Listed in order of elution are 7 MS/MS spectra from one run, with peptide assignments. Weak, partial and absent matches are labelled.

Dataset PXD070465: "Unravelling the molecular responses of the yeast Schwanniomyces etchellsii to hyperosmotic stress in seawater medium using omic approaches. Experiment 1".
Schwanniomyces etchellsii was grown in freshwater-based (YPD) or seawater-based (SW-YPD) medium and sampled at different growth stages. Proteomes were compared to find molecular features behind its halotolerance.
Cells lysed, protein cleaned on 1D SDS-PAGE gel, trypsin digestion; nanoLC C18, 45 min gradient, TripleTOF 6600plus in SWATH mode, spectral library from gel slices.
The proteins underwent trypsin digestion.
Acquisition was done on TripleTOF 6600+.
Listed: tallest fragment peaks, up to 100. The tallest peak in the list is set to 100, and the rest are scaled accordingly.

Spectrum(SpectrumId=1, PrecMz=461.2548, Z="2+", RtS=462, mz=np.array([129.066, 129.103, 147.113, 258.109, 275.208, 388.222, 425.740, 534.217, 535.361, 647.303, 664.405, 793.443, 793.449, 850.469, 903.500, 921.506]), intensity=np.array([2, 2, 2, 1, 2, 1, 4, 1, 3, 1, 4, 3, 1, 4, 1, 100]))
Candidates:
1. AGEEFIKK (confident, 99%)
Modified residues: none; Precursor mass error: -1.8 ppm; Intensity explained: 98%
Annotated peaks: 921.506 (precursor); 425.740 (y7 2+); 664.405 (y5); 850.469 (y7); 793.443 (y6); 535.361 (y4); 275.208 (y2); 129.066 (b2); 147.113 (y1); 129.103 (y1-H2O); 647.303 (b6); 258.109 (b3); 388.222 (y6-H2O 2+); 534.217 (b5)

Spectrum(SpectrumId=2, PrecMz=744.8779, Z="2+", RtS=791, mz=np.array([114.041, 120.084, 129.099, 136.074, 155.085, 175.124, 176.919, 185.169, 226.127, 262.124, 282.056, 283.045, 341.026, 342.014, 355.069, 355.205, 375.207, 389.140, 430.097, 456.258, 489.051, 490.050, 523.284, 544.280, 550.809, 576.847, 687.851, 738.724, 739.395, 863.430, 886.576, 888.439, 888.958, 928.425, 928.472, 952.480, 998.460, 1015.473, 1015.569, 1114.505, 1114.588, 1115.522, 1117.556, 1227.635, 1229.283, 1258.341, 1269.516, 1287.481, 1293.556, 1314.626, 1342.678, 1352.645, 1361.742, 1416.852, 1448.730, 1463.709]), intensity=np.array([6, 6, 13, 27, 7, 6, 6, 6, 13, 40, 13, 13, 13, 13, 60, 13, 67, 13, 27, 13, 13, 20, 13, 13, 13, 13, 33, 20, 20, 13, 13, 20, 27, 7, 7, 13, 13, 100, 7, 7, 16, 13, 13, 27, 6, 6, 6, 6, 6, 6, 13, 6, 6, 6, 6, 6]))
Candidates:
1. FNLVSANTADTHAK (tentative, 50%)
2. another sequence or form (tentative, 50%)
Annotated peaks: 1015.473 (y10); 375.207 (b3); 262.124 (b2); 1227.635 (y12); 355.205 (y3); 456.258 (y4); 544.280 (b5-NH3); 998.460 (y10-NH3)

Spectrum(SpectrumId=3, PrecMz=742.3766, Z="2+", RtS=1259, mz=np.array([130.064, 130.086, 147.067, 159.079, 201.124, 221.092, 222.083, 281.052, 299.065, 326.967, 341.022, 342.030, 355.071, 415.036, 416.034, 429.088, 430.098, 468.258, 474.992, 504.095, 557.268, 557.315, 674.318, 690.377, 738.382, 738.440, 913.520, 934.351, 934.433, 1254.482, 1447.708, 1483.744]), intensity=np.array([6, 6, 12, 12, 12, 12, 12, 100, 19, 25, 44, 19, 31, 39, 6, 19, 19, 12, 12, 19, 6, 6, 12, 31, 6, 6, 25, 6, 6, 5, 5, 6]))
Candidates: no reliable match

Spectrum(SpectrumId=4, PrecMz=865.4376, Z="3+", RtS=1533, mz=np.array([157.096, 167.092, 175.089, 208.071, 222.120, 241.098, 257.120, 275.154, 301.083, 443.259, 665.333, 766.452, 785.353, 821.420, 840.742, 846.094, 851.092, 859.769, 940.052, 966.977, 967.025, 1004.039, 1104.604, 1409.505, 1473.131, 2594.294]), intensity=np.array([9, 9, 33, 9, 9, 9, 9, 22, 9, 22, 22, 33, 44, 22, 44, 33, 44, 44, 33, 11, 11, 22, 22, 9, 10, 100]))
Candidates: not identified

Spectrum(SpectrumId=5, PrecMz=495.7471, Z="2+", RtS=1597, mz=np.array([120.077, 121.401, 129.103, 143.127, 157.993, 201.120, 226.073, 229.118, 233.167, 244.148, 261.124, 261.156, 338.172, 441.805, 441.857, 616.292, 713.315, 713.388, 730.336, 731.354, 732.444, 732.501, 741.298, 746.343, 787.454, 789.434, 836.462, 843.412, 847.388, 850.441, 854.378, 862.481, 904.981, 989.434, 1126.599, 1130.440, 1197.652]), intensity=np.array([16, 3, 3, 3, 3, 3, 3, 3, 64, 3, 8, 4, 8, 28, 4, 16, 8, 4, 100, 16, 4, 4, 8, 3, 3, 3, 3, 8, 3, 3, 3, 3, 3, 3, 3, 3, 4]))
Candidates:
1. FLNFMYR (tentative, 40%)
2. another sequence or form (tentative, 60%)
Annotated peaks: 730.336 (y5); 233.167 (a2); 616.292 (y4); 713.315 (y5-NH3); 843.412 (y6); 261.156 (b2)

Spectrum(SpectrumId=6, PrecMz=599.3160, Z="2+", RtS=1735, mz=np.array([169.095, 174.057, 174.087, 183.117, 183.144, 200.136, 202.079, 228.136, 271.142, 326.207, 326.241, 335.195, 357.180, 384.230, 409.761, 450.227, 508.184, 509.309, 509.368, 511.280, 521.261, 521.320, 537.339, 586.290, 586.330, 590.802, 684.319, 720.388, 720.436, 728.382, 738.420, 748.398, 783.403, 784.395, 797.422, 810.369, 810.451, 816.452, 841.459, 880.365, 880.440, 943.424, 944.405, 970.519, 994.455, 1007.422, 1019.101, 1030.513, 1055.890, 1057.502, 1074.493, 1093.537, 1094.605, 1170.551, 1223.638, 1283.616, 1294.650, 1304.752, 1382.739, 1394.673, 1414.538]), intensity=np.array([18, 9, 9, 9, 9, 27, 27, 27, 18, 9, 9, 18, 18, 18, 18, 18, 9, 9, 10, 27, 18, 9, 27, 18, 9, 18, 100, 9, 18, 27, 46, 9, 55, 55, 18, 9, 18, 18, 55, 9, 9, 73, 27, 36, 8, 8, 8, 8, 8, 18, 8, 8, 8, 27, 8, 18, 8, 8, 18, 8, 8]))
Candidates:
1. NLELAAYFTR (tentative, 60%)
2. another sequence or form (tentative, 40%)
Annotated peaks: 841.459 (y7); 970.519 (y8); 200.136 (a2); 228.136 (b2); 728.382 (y6); 357.180 (b3); 586.290 (y4); 590.802 (precursor-NH3 2+)
Apparently also in the isolation window: SNPIVLNLC[Carbamidomethyl]VYADSTK/3 at m/z 598.64, with 335.195 (y3); 450.227 (y4); 521.261 (y5); 738.420 (b7); 943.424 (y8); 1170.551 (y10)

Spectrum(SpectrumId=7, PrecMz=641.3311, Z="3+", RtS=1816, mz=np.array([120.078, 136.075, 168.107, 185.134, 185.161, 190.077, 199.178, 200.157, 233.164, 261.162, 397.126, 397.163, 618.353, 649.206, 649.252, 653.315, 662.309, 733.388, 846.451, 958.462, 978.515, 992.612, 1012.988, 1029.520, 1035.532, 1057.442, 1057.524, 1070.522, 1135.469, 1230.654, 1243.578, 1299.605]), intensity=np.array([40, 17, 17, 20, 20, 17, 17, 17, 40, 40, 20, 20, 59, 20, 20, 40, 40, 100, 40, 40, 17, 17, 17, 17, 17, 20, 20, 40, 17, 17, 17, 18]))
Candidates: no reliable match